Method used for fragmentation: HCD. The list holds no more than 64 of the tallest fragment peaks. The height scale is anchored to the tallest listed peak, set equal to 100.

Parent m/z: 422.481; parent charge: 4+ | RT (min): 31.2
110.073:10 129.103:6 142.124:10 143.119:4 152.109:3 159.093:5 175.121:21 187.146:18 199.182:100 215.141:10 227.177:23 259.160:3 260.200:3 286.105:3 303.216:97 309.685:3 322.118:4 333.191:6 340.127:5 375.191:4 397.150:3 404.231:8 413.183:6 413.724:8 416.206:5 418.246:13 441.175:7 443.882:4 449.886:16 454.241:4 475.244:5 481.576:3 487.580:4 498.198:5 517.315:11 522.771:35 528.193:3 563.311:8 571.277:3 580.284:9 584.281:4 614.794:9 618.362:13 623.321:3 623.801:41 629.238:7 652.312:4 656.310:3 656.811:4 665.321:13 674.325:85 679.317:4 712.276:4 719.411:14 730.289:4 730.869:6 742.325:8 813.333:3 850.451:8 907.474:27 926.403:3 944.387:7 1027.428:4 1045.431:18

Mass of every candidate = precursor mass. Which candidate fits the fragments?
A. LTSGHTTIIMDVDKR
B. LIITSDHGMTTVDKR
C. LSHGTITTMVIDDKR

Candidate B. Matched b and y ions stand at 7 for A, 21 for B and 4 for C.

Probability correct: 99%
Marked peaks: Imm-H at 110.073, y2^2 at 152.109, y1 at 175.121, internal IT-CO at 187.146, a2 at 199.182, internal IT at 215.141, b2 at 227.177, y4^2 at 259.160, y2 at 303.216, y5^2 at 309.685, internal SDH-H2O at 322.118, internal SDH at 340.127, internal SDHG at 397.150, y11^3 at 416.206, y3 at 418.246, internal TSDH at 441.175, y12^3 at 449.886, y8^2 at 454.241, y13^3 at 487.580, y4 at 517.315, y9^2 at 522.771, y10-H2O^2 at 571.277, y10^2 at 580.284, y11-H2O^2 at 614.794, y5 at 618.362, y11^2 at 623.801, y12-H2O^2 at 665.321, y12^2 at 674.325, y6 at 719.411, y13^2 at 730.869, y7 at 850.451, y8 at 907.474